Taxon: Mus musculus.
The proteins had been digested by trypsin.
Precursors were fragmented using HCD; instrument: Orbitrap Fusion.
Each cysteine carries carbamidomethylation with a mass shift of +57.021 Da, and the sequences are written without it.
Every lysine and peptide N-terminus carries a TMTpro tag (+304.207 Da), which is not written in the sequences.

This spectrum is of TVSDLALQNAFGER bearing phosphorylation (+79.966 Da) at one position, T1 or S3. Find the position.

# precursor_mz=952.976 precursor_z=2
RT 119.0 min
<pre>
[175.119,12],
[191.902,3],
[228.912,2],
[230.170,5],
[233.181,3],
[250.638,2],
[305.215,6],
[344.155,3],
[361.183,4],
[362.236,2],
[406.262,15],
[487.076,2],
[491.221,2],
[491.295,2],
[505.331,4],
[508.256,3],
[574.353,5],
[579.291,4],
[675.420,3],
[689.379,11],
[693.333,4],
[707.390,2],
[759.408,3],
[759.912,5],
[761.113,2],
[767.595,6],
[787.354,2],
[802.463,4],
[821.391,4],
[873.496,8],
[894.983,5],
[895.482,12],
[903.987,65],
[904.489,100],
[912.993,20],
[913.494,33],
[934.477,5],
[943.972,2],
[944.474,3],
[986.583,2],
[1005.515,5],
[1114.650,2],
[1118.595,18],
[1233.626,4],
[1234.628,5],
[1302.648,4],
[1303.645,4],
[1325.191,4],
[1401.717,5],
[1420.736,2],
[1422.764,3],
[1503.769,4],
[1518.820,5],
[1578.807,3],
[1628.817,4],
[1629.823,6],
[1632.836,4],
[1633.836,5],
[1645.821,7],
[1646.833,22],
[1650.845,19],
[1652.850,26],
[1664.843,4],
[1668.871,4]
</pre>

S3 carries the modification: TVS[+79.9663]DLALQNAFGER. Modification at S3 explains b1 at 406.262 and b2 at 505.331; modification at T1 does not.

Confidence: 0.99
Marked peaks:
y1	175.119
tag ion	305.215
y3-NH3	344.155
y3	361.183
b1	406.262
y4-NH3	491.221
b2	505.331
y4	508.256
b3-H3PO4	574.353
y5	579.291
b4-H3PO4	689.379
y6	693.333
b4	787.354
b5-H3PO4	802.463
y7	821.391
b6-H3PO4	873.496
p-H3PO4^2+	903.987
p-H3PO4^2+ isotope	904.489
y8	934.477
p-H2O^2+	943.972
p-NH3^2+	944.474
b7-H3PO4	986.583
y9	1005.515
b8-H3PO4	1114.650
y10	1118.595
y11	1233.626
y11 isotope	1234.628
y12-H3PO4	1302.648
y12-H3PO4 isotope	1303.645
y13-H3PO4	1401.717